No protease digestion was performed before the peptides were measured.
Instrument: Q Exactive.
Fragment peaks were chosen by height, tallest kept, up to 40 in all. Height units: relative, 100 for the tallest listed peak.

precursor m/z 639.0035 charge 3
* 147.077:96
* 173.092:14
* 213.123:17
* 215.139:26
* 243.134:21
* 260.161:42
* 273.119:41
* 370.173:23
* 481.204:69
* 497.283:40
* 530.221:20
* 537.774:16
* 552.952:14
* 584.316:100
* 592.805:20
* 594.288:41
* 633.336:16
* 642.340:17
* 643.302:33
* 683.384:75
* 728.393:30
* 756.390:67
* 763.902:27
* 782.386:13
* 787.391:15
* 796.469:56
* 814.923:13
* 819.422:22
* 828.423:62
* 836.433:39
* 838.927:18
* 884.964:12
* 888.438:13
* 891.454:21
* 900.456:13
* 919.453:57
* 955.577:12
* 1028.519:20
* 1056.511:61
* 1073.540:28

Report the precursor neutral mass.
The m/z less the proton mass (1.00728), all multiplied by 3, is 1913.989 Da.

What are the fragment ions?
y1 +Q = 147.08 | y2 +L = 260.16 | b4 = 530.22 | b5 +L = 643.30 | b6 +I = 756.39 | b7 +Y = 919.45 | b8 +H = 1056.51 | b9^2 +K = 592.81 | b10^2 +V = 642.34 | b13^2 +TAA = 763.90 | b14^2 +E = 828.42 | b15^2 +L = 884.96 | y2-NH3 = 243.13 | b14-H2O^2 = 819.42 | a6 = 728.39 | a7 = 891.45 | a8 = 1028.52 | int. TA = 173.09

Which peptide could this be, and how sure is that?
RDEELIYHKVTAAELQ - 0.99

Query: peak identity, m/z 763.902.
The m/z 763.902 peak is b13^2, meaning the first 13 residues (RDEELIYHKVTAA), charge 2+.

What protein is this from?
Endothelin-converting enzyme 1 (Ece1, Q4PZA2, Mus musculus), residues 324 to 339.